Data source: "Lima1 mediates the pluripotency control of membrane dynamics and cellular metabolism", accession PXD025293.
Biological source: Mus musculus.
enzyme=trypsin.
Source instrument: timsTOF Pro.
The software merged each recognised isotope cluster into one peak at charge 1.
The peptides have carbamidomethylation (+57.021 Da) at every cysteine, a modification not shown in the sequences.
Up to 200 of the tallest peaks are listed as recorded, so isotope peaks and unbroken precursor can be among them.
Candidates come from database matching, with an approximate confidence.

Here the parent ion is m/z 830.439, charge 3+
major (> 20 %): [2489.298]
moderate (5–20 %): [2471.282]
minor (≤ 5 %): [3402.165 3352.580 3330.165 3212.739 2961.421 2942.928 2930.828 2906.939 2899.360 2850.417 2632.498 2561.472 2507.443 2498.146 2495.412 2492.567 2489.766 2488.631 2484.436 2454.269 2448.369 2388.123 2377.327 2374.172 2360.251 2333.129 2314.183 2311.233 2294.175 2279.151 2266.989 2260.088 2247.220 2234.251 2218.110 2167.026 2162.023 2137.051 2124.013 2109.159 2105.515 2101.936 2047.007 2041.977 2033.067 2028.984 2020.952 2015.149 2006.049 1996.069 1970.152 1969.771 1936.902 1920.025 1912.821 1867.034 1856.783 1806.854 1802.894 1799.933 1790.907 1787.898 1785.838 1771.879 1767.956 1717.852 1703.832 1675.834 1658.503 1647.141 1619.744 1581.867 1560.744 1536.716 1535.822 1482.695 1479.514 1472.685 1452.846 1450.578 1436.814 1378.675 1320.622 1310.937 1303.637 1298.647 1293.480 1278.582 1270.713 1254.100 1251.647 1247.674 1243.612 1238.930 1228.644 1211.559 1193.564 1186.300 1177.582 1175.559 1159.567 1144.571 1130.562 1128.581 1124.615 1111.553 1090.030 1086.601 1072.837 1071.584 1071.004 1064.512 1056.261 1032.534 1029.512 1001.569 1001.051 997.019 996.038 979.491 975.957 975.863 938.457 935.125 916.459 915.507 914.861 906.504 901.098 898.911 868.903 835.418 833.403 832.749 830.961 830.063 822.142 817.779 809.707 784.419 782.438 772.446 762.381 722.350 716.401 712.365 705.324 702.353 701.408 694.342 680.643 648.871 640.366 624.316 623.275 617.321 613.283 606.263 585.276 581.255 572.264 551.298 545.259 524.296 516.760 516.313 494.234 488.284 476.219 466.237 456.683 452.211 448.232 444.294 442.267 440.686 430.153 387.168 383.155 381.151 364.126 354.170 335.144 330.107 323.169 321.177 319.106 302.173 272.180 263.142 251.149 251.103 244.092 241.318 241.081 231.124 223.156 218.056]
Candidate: ENHIEVWERPLSNLAWAVAVR
Reliability: highly likely
Calculated mass: 2488.2975 Da | Matched intensity: 64% | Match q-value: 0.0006 | From protein: Alpha-galactosidase A (Gla, P51569) | Species: Mus musculus | Observed mass: 2488.295 Da | Residues the ladder does not order: P10-L11, S12-L14, W16-A17, V18-R21
Assignments: 244.09 [b2]; 364.13 [b3-NH3]; 381.15 [b3]; 444.29 [y4]; 466.24 [a4]; 476.22 [b4-H2O]; 494.23 [b4]; 623.28 [b5]; 640.37 [y12-NH3++]; 648.87 [y12++]; 701.41 [y6]; 702.35 [b11++]; 705.32 [b6-NH3]; 722.35 [b6]; 772.45 [y7]; 782.44 [y14-H2O++]; 979.49 [b16-NH3++]; 1086.60 [y10]; 1175.56 [b9-H2O]; 1193.56 [b9]; 1452.85 [y13]; 1581.87 [y14]; 1717.85 [b14]; 1767.96 [y15]; 1771.88 [b15-NH3]; 1867.03 [y16]; 1996.07 [y17]; 2028.98 [b17-NH3]; 2109.16 [y18]; 2360.25 [y20]; 2489.30 [p]